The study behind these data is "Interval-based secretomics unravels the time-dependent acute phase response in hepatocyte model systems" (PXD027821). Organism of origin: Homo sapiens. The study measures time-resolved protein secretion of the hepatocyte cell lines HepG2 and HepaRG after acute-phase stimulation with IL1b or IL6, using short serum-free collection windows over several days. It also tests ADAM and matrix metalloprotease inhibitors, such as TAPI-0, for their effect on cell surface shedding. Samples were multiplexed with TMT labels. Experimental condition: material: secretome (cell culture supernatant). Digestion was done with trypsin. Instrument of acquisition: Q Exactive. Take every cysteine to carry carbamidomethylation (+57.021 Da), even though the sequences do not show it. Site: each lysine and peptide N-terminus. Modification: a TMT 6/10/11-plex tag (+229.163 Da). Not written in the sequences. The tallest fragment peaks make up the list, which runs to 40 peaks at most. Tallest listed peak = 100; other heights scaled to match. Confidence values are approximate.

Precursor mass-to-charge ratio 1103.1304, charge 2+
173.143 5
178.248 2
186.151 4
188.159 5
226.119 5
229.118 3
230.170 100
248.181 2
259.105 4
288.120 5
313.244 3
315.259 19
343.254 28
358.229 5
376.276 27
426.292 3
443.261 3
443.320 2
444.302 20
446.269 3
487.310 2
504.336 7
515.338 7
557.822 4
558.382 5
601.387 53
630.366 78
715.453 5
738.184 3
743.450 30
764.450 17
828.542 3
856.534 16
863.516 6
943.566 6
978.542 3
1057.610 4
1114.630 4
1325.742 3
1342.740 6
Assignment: ITADLLSNGIDVYPQK
Estimated confidence: 99%
Mods: only the fixed ones
Molecular formula: C94[13C]8H167N21[15N]2O30
Calculated mass: 2204.2458 Da
Mass error: +0.2 ppm
Intensity explained: 91%
Bond coverage: 15 of 15
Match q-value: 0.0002
Source protein: Septin-9 (SEPTIN9, Q9UHD8)
Species: Homo sapiens
Residues the ladder does not order: none
Annotation:
226.119 → int(PQ)
229.118 → int(DL)
230.170 → cleaved tag
259.105 → int(SNG)
288.120 → int(TAD)
315.259 → a1
343.254 → b1
376.276 → y1
426.292 → b2-H2O
444.302 → b2
487.310 → y2-NH3
504.336 → y2
515.338 → b3
601.387 → y3
630.366 → b4
715.453 → a5
743.450 → b5
764.450 → y4
828.542 → a6
856.534 → b6
863.516 → y5
943.566 → b7
978.542 → y6
1057.610 → b8
1114.630 → b9
1342.740 → b11